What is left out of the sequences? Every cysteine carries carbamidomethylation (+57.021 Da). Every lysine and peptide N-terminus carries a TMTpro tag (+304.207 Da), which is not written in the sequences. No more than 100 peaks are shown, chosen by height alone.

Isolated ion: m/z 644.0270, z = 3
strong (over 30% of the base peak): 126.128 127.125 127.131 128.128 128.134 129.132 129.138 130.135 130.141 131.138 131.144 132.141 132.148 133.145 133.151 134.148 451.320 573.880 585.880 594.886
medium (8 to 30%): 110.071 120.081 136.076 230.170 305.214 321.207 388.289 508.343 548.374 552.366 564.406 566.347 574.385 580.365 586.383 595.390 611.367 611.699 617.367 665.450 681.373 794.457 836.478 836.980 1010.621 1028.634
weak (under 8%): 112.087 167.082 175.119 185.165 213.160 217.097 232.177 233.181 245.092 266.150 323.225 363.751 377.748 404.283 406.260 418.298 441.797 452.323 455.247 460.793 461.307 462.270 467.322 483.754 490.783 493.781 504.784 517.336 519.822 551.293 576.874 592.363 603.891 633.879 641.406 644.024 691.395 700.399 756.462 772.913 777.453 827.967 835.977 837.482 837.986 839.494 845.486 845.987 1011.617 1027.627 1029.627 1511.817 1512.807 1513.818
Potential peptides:
* RPT[+79.9663]LGVQLDDK, probability 0.99
Modifications: phosphorylation on T3; Mass error: +0.5 ppm; Intensity explained: 63%; Cleavages seen: 6 of 10; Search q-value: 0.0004; Source protein: THO complex subunit 5 (THOC5, Q13769); Species: Homo sapiens; Neutral mass: 1929.059 Da; Residues whose order the peaks leave open: R1-G5
Ions assigned:
- y1 +K, 451.320
- y2 +D, 566.347
- y3 +D, 681.373
- y4 +L, 794.457
- b5^2, 455.247
- b6^2 +V, 504.784
- b3-H3PO4, 641.406
- b3-H3PO4^2, 321.207
- b4-H3PO4^2, 377.748
- b5-H3PO4^2, 406.260
- b7-H3PO4^2, 519.822
- b9-H3PO4^2, 633.879
- b10-H3PO4^2, 691.395
- precursor-H3PO4^3, 611.367
- precursor^3, 644.024
- imm R-NH3, 112.087
- whole tag, 305.214
- tag reporter, 126.128
- tag reporter, 127.125
- tag reporter, 127.131
- tag reporter, 128.128
- tag reporter, 128.134
- tag reporter, 129.132
- tag reporter, 129.138
- tag reporter, 130.135
- tag reporter, 130.141
- tag reporter, 131.138
- tag reporter, 131.144
- tag reporter, 132.141
- tag reporter, 132.148
- tag reporter, 133.145
- tag reporter, 133.151
- tag reporter, 134.148
- y1 isotope, 452.323
- precursor-H3PO4^3 isotope, 611.699

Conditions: Species of origin: Homo sapiens. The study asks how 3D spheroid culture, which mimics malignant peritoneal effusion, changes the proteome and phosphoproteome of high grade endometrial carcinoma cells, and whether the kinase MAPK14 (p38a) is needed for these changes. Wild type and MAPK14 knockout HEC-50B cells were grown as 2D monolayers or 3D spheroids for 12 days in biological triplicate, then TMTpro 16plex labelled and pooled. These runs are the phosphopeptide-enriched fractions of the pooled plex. Recorded for this sample: strain: HEC-50B; material: cells; time: 12 days culture; extract: phosphopeptides (Fe-NTA enrichment); mixed conditions: wild type and MAPK14 knockout, 2D monolayer and 3D spheroid; fraction: 2. Proteins were proteolysed with trypsin. Acquisition details: instrument Orbitrap Exploris 480, fragmentation HCD.